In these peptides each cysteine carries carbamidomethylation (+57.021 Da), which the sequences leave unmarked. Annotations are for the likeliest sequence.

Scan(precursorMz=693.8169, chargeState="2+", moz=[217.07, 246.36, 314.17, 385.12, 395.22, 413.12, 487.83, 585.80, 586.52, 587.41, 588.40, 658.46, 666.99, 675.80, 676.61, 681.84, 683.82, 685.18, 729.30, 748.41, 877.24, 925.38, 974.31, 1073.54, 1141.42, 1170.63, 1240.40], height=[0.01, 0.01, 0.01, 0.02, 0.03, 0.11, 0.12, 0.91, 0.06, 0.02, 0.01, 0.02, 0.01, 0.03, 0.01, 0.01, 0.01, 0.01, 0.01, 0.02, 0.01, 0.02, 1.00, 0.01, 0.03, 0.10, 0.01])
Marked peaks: y9 at 974.31, y11++ at 585.80, y9++ at 487.83, b4 at 413.12, y11 at 1170.63, b11 at 1141.42, b4-H2O at 395.22, a4 at 385.12
Top candidate: SEPVPESNEGDVK, 0.99
Modifications: none; Calculated mass: 1385.6311 Da; Mass error: -8.5 ppm; Bond coverage: 3 of 12; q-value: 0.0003; Protein: Protein disulfide isomerase-like 1-4 (PDIL1-4, Q67IX6); Position in protein: 405-417; Residues the ladder does not order: S1-E2, P3-V4, P5-D11, V12-K13

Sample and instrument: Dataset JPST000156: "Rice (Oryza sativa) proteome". The material is from Oryza sativa. Sample conditions: material: undifferentiated cultured cells; extract: tryptic digest; fraction: IEF fraction 1. Cleaved with trypsin. Mass spectrometer used: LTQ Orbitrap. Fragment m/z values are accurate only to about 0.5.